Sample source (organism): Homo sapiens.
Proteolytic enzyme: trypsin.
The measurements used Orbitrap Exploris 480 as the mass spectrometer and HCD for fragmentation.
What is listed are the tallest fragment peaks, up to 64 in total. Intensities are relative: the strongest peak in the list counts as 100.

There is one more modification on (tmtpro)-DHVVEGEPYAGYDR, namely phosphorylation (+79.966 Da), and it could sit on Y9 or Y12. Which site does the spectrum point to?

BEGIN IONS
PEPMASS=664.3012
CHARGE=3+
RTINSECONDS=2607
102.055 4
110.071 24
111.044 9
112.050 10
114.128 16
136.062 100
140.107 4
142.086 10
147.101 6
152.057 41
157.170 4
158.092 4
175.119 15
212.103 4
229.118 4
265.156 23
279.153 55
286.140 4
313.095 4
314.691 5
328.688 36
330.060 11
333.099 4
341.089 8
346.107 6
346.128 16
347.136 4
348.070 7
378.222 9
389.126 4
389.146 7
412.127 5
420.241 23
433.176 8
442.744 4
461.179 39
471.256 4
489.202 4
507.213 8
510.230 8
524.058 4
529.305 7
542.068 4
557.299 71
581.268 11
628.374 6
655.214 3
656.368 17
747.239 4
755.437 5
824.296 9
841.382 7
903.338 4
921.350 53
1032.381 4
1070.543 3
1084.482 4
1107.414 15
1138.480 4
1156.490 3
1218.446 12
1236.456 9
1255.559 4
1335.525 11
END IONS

The modification sits at Y9, so the peptide is (tmtpro)-DHVVEGEPY(ph)AGYDR. Take y4 at 510.230 and y5 at 581.268: this evidence fits Y9 and not Y12.

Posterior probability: 0.99
Identified fragments: E immonium 102.055, H immonium 110.071, y1-NH3 158.092, y1 175.119, int(VE) 229.118, b2++ 279.153, int(VEG) 286.140, int(PY(ph)-CO) 313.095, b3++ 328.688, int(PY(ph)) 341.089, b4++ 378.222, int(PY(ph)A) 412.127, b1 420.241, b5++ 442.744, y7++ 461.179, b6++ 471.256, y4 510.230, a2 529.305, b2 557.299, y5 581.268, a3 628.374, b3 656.368, int(PY(ph)AGYD) 747.239, b4 755.437, y6 824.296, y7-H2O 903.338, y7 921.350, y8-H2O 1032.381, b7 1070.543, y9 1107.414, y10-H2O 1218.446, y10 1236.456, y11 1335.525